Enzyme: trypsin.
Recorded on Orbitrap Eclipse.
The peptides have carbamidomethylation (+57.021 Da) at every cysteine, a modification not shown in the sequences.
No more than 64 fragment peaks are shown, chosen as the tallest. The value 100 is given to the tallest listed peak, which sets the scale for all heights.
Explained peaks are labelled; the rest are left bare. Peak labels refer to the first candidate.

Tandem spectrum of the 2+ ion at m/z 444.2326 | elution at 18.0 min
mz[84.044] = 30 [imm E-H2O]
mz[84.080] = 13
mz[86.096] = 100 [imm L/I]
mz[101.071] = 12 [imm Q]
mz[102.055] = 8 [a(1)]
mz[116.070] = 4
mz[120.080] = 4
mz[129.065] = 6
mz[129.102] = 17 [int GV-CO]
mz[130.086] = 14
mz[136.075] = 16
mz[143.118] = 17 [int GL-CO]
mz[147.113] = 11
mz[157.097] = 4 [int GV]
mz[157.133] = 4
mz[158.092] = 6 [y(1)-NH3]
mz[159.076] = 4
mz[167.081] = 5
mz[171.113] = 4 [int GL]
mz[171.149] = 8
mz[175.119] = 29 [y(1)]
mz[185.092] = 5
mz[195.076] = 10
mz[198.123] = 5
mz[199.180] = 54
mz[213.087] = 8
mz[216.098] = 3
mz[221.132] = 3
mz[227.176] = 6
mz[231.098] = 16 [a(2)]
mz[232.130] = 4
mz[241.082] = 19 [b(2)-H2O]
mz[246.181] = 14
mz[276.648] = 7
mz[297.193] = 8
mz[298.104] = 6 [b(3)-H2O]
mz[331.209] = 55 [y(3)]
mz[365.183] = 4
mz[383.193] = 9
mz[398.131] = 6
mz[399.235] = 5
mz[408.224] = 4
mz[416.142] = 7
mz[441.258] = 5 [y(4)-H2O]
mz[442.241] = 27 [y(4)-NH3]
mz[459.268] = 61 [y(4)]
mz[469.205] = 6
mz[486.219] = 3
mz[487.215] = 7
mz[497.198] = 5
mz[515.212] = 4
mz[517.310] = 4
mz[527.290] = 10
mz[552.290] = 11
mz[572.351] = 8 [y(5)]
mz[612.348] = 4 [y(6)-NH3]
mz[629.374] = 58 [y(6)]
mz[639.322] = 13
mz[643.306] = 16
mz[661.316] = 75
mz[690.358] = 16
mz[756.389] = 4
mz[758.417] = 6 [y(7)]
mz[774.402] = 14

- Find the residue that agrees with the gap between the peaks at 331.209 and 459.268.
  The spacing comes out at 128.059. That corresponds to glutamine (Q), residue mass 128.059.

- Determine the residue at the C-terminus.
  It is arginine (R).

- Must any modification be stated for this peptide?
  None.

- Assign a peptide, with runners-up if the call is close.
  {"EEGLQGVR": 0.99}

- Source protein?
  ARC6 IMS domain-containing protein (KIW84_060142, A0A9D4W021, Pisum sativum), residues 290 to 297.

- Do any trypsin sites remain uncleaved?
  Count: 0.